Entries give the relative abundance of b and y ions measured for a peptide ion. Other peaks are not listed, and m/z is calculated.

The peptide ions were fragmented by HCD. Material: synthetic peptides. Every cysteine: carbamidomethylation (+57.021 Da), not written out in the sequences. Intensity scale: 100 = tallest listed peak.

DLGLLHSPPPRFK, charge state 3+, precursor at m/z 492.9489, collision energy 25
624.864 [100] = y11^2, 229.118 [13] = b2, 741.441 [10] = y6, 539.811 [7] = y9^2, 483.269 [6] = y8^2, 828.473 [6] = y7, 286.140 [5] = b3, 596.353 [4] = y10^2, 644.388 [3] = y5, 547.335 [3] = y4
371.224 [3] = y6^2, 414.740 [1] = y7^2, 399.224 [1] = b4, 681.406 [1] = y12^2, 736.399 [1] = b7, 649.367 [1] = b6, 512.308 [1] = b5, 322.698 [1] = y5^2, 965.532 [1] = y8

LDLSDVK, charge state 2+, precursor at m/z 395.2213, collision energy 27
676.351 [100] = y6, 561.324 [86] = y5, 147.113 [50] = y1, 246.181 [41] = y2, 448.240 [38] = y4, 229.118 [28] = b2, 361.208 [13] = y3

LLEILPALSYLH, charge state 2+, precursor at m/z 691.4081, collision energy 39
227.175 [100] = b2, 356.218 [82] = b3, 156.077 [66] = y1, 800.430 [38] = y7, 269.161 [27] = y2, 519.256 [18] = y4, 632.340 [14] = y5, 469.302 [10] = b4, 432.224 [9] = y3, 913.514 [7] = y8
703.377 [6] = y6, 400.719 [6] = y7^2, 1155.641 [2] = y10

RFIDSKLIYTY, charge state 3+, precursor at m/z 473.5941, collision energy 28
182.081 [100] = y1, 532.288 [29] = b4, 487.295 [21] = b8^2, 283.129 [17] = y2, 430.753 [11] = b7^2, 747.415 [9] = b6, 417.261 [9] = b3, 568.827 [9] = b9^2, 374.211 [5] = b6^2, 860.499 [5] = b7
304.177 [3] = b2

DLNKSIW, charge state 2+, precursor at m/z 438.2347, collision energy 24
205.097 [100] = y1, 647.351 [91] = y5, 671.372 [38] = b6, 229.118 [28] = b2, 558.288 [16] = b5, 533.308 [12] = y4, 471.256 [11] = b4, 343.161 [7] = b3, 380.721 [5] = y6^2, 318.181 [4] = y2
405.213 [1] = y3, 279.648 [1] = b5^2

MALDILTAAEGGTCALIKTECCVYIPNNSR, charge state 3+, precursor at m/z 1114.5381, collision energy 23
587.290 [100] = y5, 544.280 [41] = b5, 431.196 [36] = b4, 1257.083 [32] = y22^2, 1157.043 [30] = y20^2, 1343.125 [29] = y24^2, 1292.601 [24] = y23^2, 657.364 [23] = b6, 863.437 [23] = y7, 1221.564 [21] = y21^2
1399.667 [19] = y25^2, 820.880 [17] = y13^2, 700.374 [14] = y6, 900.486 [14] = b9, 203.085 [14] = b2, 758.412 [13] = b7, 829.449 [13] = b8, 1029.529 [11] = b10, 1128.532 [10] = y19^2, 316.169 [10] = b3
1282.567 [9] = y10, 1030.524 [8] = b20^2, 1086.550 [7] = b11, 1240.089 [6] = b23^2, 877.422 [6] = y14^2, 175.119 [5] = y1, 1049.498 [4] = y17^2, 641.787 [4] = y10^2, 1110.539 [4] = b21^2, 1122.536 [4] = y9
1512.657 [3] = y12, 962.505 [3] = y8, 262.151 [3] = y2, 969.482 [3] = y16^2, 1321.620 [3] = b24^2, 933.964 [2] = y15^2, 376.194 [2] = y3

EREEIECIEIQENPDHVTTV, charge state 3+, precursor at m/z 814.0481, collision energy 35
1188.520 [100] = b9, 946.393 [79] = b7, 786.363 [74] = b6, 110.071 [58] = Imm-H, 219.134 [46] = y2, 657.320 [35] = b5, 1059.478 [35] = b8, 544.236 [31] = b4, 768.389 [23] = y7, 1301.604 [15] = b10
118.086 [12] = y1, 556.309 [12] = y5, 1011.447 [11] = b16^2, 882.432 [10] = y8, 473.700 [8] = b7^2, 651.306 [8] = b10^2, 415.194 [6] = b3, 393.685 [6] = b6^2, 1252.617 [6] = y11, 1013.475 [5] = y17^2
286.151 [4] = b2, 1672.748 [4] = b13, 1429.663 [4] = b11, 530.242 [3] = b8^2, 1884.828 [3] = b15, 1558.705 [3] = b12, 506.241 [3] = y9^2, 594.764 [2] = b9^2, 1139.533 [2] = y10